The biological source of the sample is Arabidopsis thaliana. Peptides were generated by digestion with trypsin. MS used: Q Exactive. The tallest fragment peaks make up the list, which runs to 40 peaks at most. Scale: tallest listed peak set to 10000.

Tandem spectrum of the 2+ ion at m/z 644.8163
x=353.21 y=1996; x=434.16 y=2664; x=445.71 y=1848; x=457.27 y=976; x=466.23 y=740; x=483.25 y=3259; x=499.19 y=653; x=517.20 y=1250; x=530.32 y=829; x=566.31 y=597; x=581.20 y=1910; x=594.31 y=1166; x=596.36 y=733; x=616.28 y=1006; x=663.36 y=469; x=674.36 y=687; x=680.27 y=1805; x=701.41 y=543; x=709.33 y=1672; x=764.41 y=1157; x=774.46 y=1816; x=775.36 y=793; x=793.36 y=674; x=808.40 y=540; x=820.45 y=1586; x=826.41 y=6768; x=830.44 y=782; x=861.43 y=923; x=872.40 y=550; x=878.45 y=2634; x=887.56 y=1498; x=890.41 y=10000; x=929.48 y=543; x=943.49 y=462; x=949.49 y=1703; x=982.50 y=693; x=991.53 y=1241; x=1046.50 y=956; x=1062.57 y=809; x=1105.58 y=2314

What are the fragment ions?
581.20 y(4) | 680.27 y(5) | 793.36 y(6) | 890.41 y(7) | 445.71 y(7)^2+ | 1046.50 y(9) | 616.28 y(5)-CH4SO | 826.41 y(7)-CH4SO | 872.40 y(7)-H2O | 982.50 y(9)-CH4SO | 499.19 internal-VM[Oxidation]HD | 594.31 internal-PIVM[Oxidation]H | 709.33 internal-PIVM[Oxidation]HD

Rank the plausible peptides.
ELGVPIVM[Oxidation]HDY (high)

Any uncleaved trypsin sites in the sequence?
No.

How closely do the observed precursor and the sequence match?
Calculation gives m/z 644.8157, hence an error of +0.9 ppm.